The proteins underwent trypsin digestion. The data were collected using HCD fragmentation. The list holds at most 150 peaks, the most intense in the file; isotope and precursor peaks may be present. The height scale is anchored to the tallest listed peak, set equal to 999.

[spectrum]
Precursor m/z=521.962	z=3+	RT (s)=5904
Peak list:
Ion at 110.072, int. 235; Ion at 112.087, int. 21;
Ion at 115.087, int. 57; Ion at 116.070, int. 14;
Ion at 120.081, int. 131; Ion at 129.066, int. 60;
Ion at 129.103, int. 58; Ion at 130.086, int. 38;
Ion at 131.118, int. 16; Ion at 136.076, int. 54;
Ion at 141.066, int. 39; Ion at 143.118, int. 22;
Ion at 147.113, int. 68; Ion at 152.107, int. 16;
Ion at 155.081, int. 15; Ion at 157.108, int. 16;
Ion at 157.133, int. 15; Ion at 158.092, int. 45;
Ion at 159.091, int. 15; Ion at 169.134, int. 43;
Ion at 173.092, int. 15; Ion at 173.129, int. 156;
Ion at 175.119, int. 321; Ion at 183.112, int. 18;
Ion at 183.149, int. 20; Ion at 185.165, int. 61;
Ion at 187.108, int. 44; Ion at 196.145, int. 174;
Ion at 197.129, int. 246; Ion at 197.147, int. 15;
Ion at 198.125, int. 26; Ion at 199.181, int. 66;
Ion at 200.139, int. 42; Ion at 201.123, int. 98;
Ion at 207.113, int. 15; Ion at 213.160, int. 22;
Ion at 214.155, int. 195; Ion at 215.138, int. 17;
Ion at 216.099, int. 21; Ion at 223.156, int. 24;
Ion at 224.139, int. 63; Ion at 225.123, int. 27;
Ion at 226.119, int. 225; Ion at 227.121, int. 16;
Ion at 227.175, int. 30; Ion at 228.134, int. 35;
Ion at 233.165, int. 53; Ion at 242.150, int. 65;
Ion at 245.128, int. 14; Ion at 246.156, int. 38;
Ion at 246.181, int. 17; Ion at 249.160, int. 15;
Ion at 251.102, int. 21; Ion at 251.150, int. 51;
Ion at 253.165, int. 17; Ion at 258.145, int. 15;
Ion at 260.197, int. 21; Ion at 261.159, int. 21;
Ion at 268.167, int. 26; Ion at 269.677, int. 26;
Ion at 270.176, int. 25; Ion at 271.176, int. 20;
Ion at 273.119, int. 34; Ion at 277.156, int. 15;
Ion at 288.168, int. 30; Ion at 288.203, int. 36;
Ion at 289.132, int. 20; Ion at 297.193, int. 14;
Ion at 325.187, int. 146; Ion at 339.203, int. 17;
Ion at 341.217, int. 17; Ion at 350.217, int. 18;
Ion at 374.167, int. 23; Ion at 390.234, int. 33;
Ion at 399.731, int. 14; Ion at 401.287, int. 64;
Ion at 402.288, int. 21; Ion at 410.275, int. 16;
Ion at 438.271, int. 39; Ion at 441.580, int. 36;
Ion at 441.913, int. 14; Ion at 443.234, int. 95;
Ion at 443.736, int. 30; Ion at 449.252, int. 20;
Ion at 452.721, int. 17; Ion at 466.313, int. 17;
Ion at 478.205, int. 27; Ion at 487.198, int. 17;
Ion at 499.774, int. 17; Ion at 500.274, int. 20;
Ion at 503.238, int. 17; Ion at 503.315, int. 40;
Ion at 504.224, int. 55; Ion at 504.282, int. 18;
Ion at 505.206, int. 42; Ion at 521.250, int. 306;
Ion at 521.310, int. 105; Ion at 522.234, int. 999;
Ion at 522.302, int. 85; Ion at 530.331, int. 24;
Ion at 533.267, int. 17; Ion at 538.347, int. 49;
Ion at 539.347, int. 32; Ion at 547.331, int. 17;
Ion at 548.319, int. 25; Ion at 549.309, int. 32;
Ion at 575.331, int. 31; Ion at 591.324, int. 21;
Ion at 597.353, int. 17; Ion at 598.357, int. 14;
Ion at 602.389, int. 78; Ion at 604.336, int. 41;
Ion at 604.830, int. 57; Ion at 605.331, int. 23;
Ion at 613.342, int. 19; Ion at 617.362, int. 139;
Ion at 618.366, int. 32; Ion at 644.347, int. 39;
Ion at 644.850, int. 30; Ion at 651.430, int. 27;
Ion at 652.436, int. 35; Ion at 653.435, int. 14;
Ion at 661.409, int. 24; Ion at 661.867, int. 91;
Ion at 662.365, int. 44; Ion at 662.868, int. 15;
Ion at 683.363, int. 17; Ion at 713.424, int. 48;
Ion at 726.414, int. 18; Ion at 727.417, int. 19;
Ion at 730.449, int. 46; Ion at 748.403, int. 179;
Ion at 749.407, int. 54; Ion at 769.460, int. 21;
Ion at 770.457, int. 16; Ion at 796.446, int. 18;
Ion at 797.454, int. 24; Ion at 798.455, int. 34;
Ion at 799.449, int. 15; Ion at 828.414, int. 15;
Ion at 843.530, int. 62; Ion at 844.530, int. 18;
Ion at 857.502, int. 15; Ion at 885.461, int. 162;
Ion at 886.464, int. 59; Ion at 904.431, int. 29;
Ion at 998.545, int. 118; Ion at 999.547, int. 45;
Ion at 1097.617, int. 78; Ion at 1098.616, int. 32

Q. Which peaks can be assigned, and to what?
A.
110.072 immonium H
112.087 immonium R-NH3
157.108 y1-H2O
158.092 y1-NH3
175.119 y1
214.155 a2
224.139 b2-H2O
225.123 b2-NH3
242.150 b2
288.203 y2
325.187 internal-PQV
339.203 b3
341.217 internal-QVL
350.217 internal-VLH
399.731 b7-H2O++
401.287 y3
402.288 y3 M+1
438.271 internal-LPQV
441.580 y11+++
441.913 y11+++ M+1
443.234 y7++
443.736 y7++ M+1
449.252 b4-H2O
499.774 y8++
500.274 y8++ M+1
530.331 y4
548.319 b5-H2O
549.309 y9++
575.331 internal-PQVLH
604.336 y10-H2O++
604.830 y10-NH3++
605.331 y10-NH3++ M+1
613.342 y10++
617.362 y5
618.366 y5 M+1
661.409 b6-H2O
661.867 y11++
662.365 y11++ M+1
662.868 y11++ M+2
748.403 y6
749.407 y6 M+1
798.455 b7-H2O
885.461 y7
886.464 y7 M+1
998.545 y8
999.547 y8 M+1
1097.617 y9
1098.616 y9 M+1

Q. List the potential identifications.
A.
#1 QLPQVLHMSELLR (confidence 99%)